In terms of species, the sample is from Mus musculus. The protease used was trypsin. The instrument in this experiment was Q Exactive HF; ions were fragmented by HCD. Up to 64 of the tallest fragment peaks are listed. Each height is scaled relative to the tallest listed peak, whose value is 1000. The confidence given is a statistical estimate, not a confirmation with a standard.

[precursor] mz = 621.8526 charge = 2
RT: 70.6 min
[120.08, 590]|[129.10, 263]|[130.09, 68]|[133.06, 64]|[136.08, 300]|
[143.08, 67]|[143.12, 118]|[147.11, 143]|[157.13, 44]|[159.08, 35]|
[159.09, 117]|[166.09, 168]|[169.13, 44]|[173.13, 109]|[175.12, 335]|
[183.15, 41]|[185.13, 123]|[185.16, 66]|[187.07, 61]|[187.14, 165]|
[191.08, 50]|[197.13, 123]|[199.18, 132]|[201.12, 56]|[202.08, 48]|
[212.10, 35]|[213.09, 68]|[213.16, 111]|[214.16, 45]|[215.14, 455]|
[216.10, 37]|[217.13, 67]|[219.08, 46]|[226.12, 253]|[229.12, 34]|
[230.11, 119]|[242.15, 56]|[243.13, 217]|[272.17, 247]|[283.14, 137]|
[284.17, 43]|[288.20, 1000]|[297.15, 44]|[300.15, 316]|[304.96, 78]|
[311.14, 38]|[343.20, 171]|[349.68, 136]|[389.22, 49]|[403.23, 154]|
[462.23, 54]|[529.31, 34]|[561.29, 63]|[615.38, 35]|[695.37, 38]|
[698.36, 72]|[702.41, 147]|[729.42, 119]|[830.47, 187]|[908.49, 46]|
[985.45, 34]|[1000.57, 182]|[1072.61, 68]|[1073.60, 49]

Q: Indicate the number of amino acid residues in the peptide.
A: Residue count: 11.

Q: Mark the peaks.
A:
y2: 288.20
a2: 215.14
y1: 175.12
b3: 300.15
b2: 243.13
y7: 830.47
y9: 1000.57
y6-NH3++: 343.20
y3: 403.23
y6: 702.41
y5: 615.38

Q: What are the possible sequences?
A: IEGLQSLVN(+0.98)LR, 99%

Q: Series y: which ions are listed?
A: y1, y2, y3, y5, y6, y7 and y9.

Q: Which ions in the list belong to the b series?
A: b2 and b3.

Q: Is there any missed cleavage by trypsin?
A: None present.

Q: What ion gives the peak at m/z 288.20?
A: At m/z 288.20: y2, corresponding to the last 2 residues (LR), charge 1+.